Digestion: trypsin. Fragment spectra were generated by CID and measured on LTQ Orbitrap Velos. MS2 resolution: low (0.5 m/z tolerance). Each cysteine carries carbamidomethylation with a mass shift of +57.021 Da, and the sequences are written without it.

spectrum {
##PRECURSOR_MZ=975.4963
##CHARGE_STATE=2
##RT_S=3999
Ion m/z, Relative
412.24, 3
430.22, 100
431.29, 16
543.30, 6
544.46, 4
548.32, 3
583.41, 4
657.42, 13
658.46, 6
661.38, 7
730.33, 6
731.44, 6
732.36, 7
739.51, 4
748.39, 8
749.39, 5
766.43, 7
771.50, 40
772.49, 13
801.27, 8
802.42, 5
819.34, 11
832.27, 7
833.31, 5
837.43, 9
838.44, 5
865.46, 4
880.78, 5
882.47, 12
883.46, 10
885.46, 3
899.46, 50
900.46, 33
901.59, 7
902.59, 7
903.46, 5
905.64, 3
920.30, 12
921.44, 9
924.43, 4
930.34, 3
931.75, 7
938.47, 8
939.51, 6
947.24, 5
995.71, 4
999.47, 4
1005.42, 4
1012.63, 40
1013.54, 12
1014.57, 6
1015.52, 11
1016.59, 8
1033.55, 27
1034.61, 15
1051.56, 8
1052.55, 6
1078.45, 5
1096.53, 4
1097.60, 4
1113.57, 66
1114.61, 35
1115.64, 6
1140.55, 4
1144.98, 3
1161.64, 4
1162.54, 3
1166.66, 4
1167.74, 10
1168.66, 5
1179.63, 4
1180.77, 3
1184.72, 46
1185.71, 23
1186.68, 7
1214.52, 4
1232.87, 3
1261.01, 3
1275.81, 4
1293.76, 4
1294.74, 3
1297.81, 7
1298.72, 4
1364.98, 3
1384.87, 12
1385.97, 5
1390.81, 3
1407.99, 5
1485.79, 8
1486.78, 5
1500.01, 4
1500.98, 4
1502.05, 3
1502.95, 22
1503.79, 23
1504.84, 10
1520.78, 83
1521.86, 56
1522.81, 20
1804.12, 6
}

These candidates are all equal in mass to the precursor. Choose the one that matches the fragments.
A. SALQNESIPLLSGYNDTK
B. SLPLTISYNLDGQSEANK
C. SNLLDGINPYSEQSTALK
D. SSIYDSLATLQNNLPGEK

SSIYDSLATLQNNLPGEK, listed as D. Count the b and y ions that match: 4 for A, 3 for B, 6 for C and 22 for D.

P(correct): 99%
Peak identities:
mz,ion
430.22,y(4)
1520.78,b(14)
1113.57,y(10)
1521.86,b(14) iso1
899.46,y(8)
1184.72,y(11)
1012.63,y(9)
771.50,y(7)
1114.61,y(10) iso1
900.46,y(8) iso1
1033.55,b(10)-18
1185.71,y(11) iso1
1503.79,b(14)-17
1502.95,b(14)-18
431.29,y(4) iso1
1034.61,b(10)-18 iso1
772.49,y(7) iso1
657.42,y(6)
1384.87,y(13)
882.47,y(8)-17
1013.54,y(9) iso1
819.34,b(8)-18
1504.84,b(14)-17 iso1
1167.74,y(11)-17
837.43,b(8)
748.39,b(7)-18
1051.56,b(10)
938.47,b(9)
766.43,b(7)
1297.81,y(12)
543.30,y(5)
1052.55,b(10) iso1
658.46,y(6) iso1
1385.97,y(13) iso1
1168.66,y(11)-17 iso1
838.44,b(8) iso1
1166.66,y(11)-18
1293.76,b(12)
1179.63,b(11)
1096.53,y(10)-17
1161.64,b(11)-18
1298.72,y(12) iso1
1294.74,b(12) iso1
412.24,y(4)-18
548.32,b(5)-18
1180.77,b(11) iso1